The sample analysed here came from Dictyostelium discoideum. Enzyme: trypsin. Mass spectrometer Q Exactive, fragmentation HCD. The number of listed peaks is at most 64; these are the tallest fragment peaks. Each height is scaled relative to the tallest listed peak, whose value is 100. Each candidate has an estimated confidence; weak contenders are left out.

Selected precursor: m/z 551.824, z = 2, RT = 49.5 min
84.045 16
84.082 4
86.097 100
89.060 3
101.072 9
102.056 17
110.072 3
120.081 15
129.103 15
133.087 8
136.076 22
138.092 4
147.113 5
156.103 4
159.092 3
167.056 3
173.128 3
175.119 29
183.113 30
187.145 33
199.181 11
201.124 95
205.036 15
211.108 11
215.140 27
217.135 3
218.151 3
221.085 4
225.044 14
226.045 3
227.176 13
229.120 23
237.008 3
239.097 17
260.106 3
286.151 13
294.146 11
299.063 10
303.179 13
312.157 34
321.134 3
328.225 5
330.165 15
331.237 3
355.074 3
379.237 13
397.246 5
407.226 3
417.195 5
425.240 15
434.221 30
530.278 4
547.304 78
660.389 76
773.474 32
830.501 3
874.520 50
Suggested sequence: EVTLILMQR
Estimated probability: 99%
Other contenders: none found
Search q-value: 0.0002
Protein's organism: Dictyostelium discoideum
Neutral mass: 1101.633 Da
Labelled peaks: 175.119 is y_1, 303.179 is y_2, 434.221 is y_3, 547.304 is y_4, 660.389 is y_5, 773.474 is y_6, 874.520 is y_7, 229.120 is b_2, 330.165 is b_3, 286.151 is y_2-NH3, 417.195 is y_3-NH3, 530.278 is y_4-NH3, 211.108 is b_2-H2O, 312.157 is b_3-H2O, 425.240 is b_4-H2O, 102.056 is a_1, 201.124 is a_2, 187.145 is internal TL-CO, 199.181 is internal LI-CO, 215.140 is internal TL, 227.176 is internal LI, 260.106 is internal MQ, 328.225 is internal TLI, 84.045 is immonium E-H2O, 86.097 is immonium L/I, 101.072 is immonium Q